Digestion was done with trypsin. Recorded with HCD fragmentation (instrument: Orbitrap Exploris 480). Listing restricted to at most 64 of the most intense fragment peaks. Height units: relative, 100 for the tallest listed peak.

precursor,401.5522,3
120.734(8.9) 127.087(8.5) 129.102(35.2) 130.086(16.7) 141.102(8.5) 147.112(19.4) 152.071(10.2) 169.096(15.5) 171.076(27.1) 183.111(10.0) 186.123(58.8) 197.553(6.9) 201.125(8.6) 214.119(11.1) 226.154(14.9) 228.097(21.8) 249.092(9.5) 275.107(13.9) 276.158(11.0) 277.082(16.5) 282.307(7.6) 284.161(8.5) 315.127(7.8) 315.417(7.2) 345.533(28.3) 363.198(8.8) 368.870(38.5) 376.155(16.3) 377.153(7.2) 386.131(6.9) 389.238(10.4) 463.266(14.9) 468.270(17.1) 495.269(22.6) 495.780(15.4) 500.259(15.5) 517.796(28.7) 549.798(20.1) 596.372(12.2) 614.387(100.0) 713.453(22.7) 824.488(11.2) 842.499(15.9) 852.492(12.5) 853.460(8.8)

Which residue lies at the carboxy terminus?
Lysine [K].

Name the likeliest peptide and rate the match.
NVM(ox)EVPKLEK [99%]

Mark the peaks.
[(147.112, "y1"), (276.158, "y2"), (389.238, "y3"), (614.387, "y5"), (713.453, "y6"), (842.499, "y7"), (495.269, "y8++"), (214.119, "b2"), (129.102, "y1-H2O"), (130.086, "y1-NH3"), (596.372, "y5-H2O"), (824.488, "y7-H2O"), (186.123, "a2"), (376.155, "VM(ox)E internal")]